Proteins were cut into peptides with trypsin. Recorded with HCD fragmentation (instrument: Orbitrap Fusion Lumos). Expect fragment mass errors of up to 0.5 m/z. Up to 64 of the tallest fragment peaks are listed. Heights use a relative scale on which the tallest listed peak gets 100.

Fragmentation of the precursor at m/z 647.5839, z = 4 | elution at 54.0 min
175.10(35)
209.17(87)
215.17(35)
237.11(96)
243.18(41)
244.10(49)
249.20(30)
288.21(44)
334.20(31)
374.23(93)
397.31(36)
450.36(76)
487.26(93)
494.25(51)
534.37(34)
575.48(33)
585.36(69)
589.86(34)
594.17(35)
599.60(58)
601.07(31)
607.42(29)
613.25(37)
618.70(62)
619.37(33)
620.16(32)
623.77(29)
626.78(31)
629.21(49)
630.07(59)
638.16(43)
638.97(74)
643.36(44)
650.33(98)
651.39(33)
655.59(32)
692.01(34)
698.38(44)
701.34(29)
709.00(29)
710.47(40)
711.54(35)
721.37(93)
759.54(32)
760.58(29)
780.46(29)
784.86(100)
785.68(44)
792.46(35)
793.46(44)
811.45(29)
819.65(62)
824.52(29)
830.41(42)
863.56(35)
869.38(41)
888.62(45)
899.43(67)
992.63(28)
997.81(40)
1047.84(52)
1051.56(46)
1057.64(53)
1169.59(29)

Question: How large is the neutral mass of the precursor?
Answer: It comes to 2586.306 Da, via (m/z − 1.00728) × 4.

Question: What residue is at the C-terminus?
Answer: Arginine, i.e. R.

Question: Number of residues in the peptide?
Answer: Peptide length = 23 residues.

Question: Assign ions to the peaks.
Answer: y1 +R (175.10), y3 +AQ (374.23), y4 +I (487.26), y5 +Y (650.33), y6 +A (721.37), y7 +A (792.46), y9 +EA (992.63), y14(2+) (824.52), y18(2+) (1047.84), b2 +HV (237.11), b5 +SGI (494.25), b8 +TDT (811.45), b19(3+) (701.34), a2 (209.17), b11(2+) or b16(3+) (599.60), prec-H2O(4+) (643.36), y5 iso1 (651.39)

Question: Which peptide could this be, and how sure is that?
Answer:
#1 HVSGITDTEEERIKEAAAYIAQR, 0.99

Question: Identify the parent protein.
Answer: Myomesin-1 (MYOM1, P52179), residues 147 to 169.

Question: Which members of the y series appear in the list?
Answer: y1, y3, y4, y5, y6, y7, y9, y14 and y18.

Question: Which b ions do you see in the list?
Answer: b2, b5, b8 and b19.